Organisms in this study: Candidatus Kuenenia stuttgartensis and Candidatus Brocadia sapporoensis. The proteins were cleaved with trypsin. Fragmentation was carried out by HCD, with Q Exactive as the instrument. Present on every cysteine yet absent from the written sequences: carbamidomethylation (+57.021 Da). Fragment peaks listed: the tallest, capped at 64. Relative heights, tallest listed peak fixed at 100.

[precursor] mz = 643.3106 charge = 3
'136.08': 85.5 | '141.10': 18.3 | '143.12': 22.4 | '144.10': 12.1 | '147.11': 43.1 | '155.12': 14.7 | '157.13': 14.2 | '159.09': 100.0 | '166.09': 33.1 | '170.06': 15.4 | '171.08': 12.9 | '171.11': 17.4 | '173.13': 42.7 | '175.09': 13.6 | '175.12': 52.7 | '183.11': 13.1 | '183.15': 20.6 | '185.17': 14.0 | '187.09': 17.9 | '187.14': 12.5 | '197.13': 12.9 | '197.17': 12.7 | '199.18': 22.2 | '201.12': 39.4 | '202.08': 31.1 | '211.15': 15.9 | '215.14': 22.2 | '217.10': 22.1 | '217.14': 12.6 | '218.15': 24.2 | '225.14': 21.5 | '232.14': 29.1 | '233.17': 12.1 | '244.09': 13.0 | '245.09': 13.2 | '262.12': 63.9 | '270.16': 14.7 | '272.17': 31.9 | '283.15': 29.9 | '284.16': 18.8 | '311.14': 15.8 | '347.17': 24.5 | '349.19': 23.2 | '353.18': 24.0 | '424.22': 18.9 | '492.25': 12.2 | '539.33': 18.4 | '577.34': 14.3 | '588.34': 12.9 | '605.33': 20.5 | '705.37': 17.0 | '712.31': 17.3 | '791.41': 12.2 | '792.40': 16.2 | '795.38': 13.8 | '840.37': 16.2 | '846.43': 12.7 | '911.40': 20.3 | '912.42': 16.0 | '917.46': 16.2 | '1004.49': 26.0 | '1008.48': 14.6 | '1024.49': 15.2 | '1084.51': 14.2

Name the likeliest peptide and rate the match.
KFSEIWEDTSNELMAK, probability 99%

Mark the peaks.
147.11 y1, 159.09 immonium W, 201.12 y2-NH3, 218.15 y2, 349.19 y3, 353.18 y6++, 492.25 b4, 577.34 a5, 605.33 b5, 705.37 y6, 791.41 b6, 792.40 y7, 1008.48 y9

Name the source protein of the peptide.
Pre-heme d1 synthase (moaA, Q1Q045, Kuenenia stuttgartiensis), residues 326 to 341; it is shared, with other genes numbering 1.